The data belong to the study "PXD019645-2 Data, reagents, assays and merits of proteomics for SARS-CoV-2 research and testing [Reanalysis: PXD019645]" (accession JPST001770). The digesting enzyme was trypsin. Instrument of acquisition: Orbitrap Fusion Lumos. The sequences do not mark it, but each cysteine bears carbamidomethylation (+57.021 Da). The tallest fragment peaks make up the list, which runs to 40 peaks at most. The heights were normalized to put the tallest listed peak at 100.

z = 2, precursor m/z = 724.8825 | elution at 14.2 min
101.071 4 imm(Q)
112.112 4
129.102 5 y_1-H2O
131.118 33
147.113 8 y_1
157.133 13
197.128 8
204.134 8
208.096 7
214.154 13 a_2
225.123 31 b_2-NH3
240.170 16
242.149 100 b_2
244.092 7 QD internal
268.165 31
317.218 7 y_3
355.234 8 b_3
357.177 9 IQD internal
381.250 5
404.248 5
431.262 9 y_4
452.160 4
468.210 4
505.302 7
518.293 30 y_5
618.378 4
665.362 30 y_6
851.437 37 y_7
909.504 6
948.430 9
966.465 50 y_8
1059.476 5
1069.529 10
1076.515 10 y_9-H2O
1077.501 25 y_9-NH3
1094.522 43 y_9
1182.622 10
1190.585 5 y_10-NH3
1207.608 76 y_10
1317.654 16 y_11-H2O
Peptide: IQIQDWFSNGIK (firm)
Mods: none
Molecular formula: C67H101N17O19
Calculated mass: 1447.7460 Da
Backbone bonds with an ion: 9 of 11
Order not fixed by the main ion series: I1-Q2, G10-I11